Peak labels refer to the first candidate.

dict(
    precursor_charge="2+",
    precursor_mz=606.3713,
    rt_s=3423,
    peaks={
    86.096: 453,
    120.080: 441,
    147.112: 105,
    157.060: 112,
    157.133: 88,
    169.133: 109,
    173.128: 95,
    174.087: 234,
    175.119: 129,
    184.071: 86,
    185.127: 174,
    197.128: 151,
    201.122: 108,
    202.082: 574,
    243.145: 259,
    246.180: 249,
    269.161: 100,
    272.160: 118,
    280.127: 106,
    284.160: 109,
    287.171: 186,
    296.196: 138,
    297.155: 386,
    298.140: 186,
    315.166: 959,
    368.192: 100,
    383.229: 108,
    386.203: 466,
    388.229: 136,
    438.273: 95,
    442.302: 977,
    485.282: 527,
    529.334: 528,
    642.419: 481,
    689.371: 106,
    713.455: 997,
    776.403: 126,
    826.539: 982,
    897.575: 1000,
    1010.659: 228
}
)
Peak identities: y_1 (147.112); y_2 (246.180); y_4 (442.302); y_5 (529.334); y_6 (642.419); y_7 (713.455); y_8 (826.539); y_9 (897.575); y_10 (1010.659); b_2 (202.082); b_3 (315.166); b_4 (386.203); b_2-H2O (184.071); b_3-H2O (297.155); b_3-NH3 (298.140); b_4-H2O (368.192); a_2 (174.087); a_3 (287.171); LA-CO internal (157.133); PV-CO internal (169.133); SL-CO internal (173.128); LA internal (185.127); PV internal (197.128); SL internal (201.122); SLA internal (272.160); SPV internal (284.160); PVV internal (296.196); SPVV internal (383.229); Imm-L/I (86.096)
Peptide call: NSLALALSPVVK 99%
PTMs: none
Formula: C55H98N14O16
Calculated mass: 1210.7285 Da
Error: -0.4 ppm
Matched intensity: 83%
Backbone bonds with an ion: 9 of 11
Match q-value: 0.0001

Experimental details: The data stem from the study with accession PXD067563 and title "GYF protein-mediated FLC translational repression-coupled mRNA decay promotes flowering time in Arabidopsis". In terms of species, the sample is from Arabidopsis thaliana. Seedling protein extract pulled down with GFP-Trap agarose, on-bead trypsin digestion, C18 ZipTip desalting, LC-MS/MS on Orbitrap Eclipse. Sample details: material: seedlings; time: 1 week old; genotype: wild type; treatment: GFP-Trap pull-down; extract: GFP-Trap immunoprecipitate, on-bead digest. The digestion used trypsin. Run on Orbitrap Eclipse, fragmented with HCD.